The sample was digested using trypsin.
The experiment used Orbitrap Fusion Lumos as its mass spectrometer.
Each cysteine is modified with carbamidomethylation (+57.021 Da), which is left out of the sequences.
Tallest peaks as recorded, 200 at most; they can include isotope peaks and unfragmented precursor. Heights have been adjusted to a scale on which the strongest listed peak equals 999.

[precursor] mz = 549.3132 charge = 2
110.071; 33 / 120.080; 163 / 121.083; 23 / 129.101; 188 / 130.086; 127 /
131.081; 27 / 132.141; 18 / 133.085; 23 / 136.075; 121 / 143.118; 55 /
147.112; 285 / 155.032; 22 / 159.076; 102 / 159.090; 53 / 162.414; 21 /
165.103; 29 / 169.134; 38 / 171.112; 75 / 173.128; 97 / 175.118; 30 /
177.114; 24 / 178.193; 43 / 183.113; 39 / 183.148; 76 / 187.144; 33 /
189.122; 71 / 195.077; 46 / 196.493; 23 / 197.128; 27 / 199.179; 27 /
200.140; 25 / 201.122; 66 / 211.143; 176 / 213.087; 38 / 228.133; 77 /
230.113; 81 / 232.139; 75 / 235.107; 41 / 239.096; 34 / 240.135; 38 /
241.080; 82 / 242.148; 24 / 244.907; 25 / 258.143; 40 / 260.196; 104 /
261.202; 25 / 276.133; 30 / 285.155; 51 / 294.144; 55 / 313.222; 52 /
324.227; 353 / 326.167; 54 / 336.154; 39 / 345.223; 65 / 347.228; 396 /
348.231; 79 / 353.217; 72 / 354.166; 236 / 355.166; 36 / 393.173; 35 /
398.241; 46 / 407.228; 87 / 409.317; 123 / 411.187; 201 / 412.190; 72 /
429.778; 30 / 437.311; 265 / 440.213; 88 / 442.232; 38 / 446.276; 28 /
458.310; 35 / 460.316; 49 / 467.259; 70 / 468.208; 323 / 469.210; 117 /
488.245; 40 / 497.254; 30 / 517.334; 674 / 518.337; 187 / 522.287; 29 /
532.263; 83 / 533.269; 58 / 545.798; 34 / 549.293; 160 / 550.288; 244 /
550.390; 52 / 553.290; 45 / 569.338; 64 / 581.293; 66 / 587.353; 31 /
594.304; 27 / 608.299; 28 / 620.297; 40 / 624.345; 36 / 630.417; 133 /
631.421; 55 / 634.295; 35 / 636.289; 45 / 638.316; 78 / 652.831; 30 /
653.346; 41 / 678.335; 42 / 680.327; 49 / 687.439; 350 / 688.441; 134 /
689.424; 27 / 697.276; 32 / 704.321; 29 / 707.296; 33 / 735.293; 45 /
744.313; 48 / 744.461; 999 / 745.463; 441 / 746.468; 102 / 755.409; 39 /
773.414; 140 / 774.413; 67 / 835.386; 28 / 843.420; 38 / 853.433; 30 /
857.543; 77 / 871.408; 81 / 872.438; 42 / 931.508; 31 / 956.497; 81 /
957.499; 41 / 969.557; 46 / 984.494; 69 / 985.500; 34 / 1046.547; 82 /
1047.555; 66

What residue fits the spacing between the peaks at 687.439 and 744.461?
The gap equals 57.022 and corresponds to glycine (G), which has a residue mass of 57.021.

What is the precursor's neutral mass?
A neutral mass of 1096.612 Da follows from (m/z − 1.00728) × 2.

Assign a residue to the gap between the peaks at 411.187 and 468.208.
Here the gap is 57.021, a match for glycine (G) with its residue mass of 57.021.

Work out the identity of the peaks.
147.112 (y1), 260.196 (y2), 347.228 (y3), 460.316 (y4), 517.334 (y5), 630.417 (y6), 687.439 (y7), 744.461 (y8), 857.543 (y9), 241.080 (b2), 354.166 (b3), 411.187 (b4), 468.208 (b5), 581.293 (b6), 638.316 (b7), 129.101 (y1-H2O), 130.086 (y1-NH3), 969.557 (y10-NH3), 336.154 (b3-H2O), 393.173 (b4-H2O), 620.297 (b7-H2O), 213.087 (a2), 326.167 (a3), 440.213 (a5), 143.118 (int LG-CO), 171.112 (int LG), 173.128 (int IS-CO), 183.113 (int IS-H2O), 201.122 (int IS), 228.133 (int LGG), 240.135 (int GIS-H2O), 258.143 (int GIS), 285.155 (int GGLG), 261.202 (y2 13C), 348.231 (y3 13C), 355.166 (b3 13C), 412.190 (b4 13C), 469.210 (b5 13C), 518.337 (y5 13C), 631.421 (y6 13C), 688.441 (y7 13C), 745.463 (y8 13C), 746.468 (y8 13C2)

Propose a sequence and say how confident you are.
(-17.03)-QELGGLGISIK 0.99

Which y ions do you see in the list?
y1, y2, y3, y4, y5, y6, y7, y8 and y9.

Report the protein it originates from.
Beta-1-syntrophin (SNTB1, Q13884), residues 118 to 128.

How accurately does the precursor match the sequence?
Taking 549.3137 as the calculated m/z, the error equals -0.9 ppm.

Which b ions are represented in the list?
b2, b3, b4, b5, b6 and b7.